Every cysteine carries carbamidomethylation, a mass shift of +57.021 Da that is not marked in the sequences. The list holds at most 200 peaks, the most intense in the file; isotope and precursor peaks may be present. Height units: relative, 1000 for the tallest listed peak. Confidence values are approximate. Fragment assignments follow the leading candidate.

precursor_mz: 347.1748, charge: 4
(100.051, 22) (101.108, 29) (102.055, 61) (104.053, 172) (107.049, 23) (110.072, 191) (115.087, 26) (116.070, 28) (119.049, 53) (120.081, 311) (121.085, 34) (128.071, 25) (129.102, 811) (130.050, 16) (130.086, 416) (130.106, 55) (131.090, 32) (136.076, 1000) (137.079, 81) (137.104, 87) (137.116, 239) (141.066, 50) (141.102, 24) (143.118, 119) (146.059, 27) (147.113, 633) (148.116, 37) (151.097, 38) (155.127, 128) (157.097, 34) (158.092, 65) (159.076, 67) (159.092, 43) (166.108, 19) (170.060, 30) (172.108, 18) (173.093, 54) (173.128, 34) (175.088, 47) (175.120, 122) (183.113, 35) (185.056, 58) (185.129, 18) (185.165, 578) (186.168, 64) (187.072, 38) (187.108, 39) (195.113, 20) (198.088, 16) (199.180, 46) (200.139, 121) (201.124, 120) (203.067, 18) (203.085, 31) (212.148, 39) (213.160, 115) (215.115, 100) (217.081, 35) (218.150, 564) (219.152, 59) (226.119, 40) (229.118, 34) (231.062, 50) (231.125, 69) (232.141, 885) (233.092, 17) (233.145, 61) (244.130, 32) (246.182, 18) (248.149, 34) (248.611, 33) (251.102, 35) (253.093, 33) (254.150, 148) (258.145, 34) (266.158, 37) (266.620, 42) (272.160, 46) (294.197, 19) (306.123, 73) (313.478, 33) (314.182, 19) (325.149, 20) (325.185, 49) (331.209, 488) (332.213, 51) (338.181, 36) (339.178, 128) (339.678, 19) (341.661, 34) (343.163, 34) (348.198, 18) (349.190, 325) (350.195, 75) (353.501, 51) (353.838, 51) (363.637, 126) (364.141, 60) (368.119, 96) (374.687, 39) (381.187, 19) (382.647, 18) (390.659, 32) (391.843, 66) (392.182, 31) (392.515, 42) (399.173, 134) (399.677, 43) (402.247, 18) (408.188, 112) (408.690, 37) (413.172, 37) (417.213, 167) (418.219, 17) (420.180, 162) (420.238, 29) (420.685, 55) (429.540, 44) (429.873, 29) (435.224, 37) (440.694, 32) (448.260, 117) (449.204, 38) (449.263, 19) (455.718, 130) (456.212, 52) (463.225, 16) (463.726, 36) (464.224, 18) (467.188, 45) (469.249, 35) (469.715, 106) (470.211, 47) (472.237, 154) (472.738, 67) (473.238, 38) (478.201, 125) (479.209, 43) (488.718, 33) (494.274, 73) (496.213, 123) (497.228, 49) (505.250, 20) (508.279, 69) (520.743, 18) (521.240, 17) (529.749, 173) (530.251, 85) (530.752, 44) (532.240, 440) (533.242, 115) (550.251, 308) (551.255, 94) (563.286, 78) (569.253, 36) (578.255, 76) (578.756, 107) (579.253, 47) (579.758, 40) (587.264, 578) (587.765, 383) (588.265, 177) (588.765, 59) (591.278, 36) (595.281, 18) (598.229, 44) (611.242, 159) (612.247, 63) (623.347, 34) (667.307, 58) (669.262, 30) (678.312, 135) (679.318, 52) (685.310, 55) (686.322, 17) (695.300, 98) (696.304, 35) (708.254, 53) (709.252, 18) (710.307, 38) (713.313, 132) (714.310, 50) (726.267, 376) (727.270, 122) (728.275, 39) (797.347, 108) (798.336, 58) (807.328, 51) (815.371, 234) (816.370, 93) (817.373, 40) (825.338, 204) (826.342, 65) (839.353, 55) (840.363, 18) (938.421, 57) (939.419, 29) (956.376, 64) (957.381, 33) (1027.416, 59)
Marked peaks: 147.113 y1 +K, 218.150 y2 +A, 349.190 y3 +M, 448.260 y4 +V, 563.286 y5 +D, 678.312 y6 +D, 815.371 y7 +H, 408.188 y7 2+, 472.237 y8 2+ +K, 529.749 y9 2+ +D, 353.501 y9 3+, 587.264 y10 2+ +N(+0.98), 391.843 y10 3+, 429.540 y11 3+ +I, 213.160 b2 +VI, 938.421 b8, 469.715 b8 2+, 313.478 b8 3+, 129.102 y1-H2O, 130.086 y1-NH3, 200.139 y2-H2O, 201.124 y2-NH3, 463.726 y8-NH3 2+, 520.743 y9-H2O 2+, 578.255 y10-H2O 2+, 578.756 y10-NH3 2+, 185.165 a2, 368.119 HDD internal, 381.187 DKH internal, 467.188 HDDV internal, 496.213 N(+0.98)DKH internal, 101.108 immonium K, 104.053 immonium M, 110.072 immonium H, 130.106 y1-H2O M+1, 131.090 y1-NH3 M+1, 148.116 y1 M+1, 186.168 a2 M+1, 219.152 y2 M+1, 350.195 y3 M+1, 353.838 y9 3+ M+1, 408.690 y7 2+ M+1, 429.873 y11 3+ M+1, 449.263 y4 M+1, 464.224 y8-NH3 2+ M+1, 472.738 y8 2+ M+1, 473.238 y8 2+ M+2, 530.251 y9 2+ M+1, 530.752 y9 2+ M+2, 579.253 y10-NH3 2+ M+1, 579.758 y10-NH3 2+ M+2, 587.765 y10 2+ M+1, 588.265 y10 2+ M+2, 588.765 y10 2+ M+3, 679.318 y6 M+1, 816.370 y7 M+1, 817.373 y7 M+2, 939.419 b8 M+1
Ranking:
1. VIN(+0.98)DKHDDVMAK - very high, 99%
Modifications: deamidation on N3; Elemental formula: C58H96N16O21S; Calculated monoisotopic mass: 1384.6657 Da; Mass error: +3.2 ppm; Cleavages seen: 11 of 11; Protein: 26S proteasome non-ATPase regulatory subunit 1 (PSMD1, Q99460); Precursor neutral mass: 1384.670 Da

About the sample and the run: The sample was sourced from Homo sapiens. Proteome characterization of organ-confined prostate tumors and adjacent non-malignant prostate tissue from formalin-fixed paraffin-embedded radical prostatectomy specimens. This part holds six samples, each fractionated into six strong anion exchange fractions and quantified against a super-SILAC spike-in standard. Conditions of this sample: material: prostate tissue, FFPE radical prostatectomy; extract: whole cell protein extract, FASP digest; method: super-SILAC spike-in, SAX fractionation, Q Exactive. Digest: trypsin. Precursor fragmentation: HCD.